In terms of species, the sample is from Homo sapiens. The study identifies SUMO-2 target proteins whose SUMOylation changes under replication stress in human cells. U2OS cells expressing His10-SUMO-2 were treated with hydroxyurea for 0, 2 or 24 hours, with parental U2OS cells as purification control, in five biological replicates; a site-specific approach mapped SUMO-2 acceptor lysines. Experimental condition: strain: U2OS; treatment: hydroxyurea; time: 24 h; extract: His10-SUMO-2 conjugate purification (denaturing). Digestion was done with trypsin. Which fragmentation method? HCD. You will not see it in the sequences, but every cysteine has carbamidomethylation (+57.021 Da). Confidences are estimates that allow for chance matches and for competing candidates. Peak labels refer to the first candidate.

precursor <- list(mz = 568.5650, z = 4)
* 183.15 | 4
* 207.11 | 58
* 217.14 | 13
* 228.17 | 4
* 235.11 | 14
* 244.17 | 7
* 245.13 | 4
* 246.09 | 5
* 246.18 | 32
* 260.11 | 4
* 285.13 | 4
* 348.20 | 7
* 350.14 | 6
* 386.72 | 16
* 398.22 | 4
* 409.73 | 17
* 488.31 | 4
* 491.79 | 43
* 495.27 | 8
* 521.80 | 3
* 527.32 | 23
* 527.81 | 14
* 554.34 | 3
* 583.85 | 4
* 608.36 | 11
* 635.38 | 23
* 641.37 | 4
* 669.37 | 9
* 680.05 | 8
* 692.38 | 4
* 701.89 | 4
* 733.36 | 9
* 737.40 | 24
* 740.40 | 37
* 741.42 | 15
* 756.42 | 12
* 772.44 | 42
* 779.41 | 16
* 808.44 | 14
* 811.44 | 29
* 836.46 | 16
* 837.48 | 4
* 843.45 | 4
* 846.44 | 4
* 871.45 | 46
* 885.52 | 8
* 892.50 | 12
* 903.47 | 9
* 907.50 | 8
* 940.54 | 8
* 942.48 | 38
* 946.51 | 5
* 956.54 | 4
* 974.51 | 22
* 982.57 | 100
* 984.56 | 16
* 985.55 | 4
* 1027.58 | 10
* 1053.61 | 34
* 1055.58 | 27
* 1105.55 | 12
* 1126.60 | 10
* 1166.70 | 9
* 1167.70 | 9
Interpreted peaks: 246.18 -> y2 +VK; 488.31 -> y4 +LE; 635.38 -> y5 +F; 772.44 -> y6 +H; 386.72 -> y6++; 885.52 -> y7 +L; 982.57 -> y8 +P; 491.79 -> y8++; 1053.61 -> y9 +A; 1166.70 -> y10 +I; 583.85 -> y10++; 641.37 -> y17+++; 235.11 -> b2 +YA; 350.14 -> b3 +D; 733.36 -> b6 +IRN; 846.44 -> b7 +L; 903.47 -> b8 +G; 974.51 -> b9 +A; 1105.55 -> b10 +M; 228.17 -> y2-H2O; 207.11 -> a2; 946.51 -> a9; 217.14 -> int MI-CO; 245.13 -> int MI; 260.11 -> int GAM; 285.13 -> int HF; 348.20 -> int PLH; 495.27 -> int PLHF; 608.36 -> int PLHFL; 737.40 -> int PLHFLE; 1167.70 -> y10 iso1
Best hit: YADIRNLGAMIAPLHFLEVK
Est. probability: 99%
Modifications: none; Monoisotopic mass: 2270.2245 Da; Matched intensity: 56%; Cleavages seen: 14 of 19; Source protein: Jun dimerization protein 2 (JDP2, Q8WYK2); Residues: 37-56; Order not fixed by the main ion series: Y1-A2, I4-N6, L17-E18, V19-K20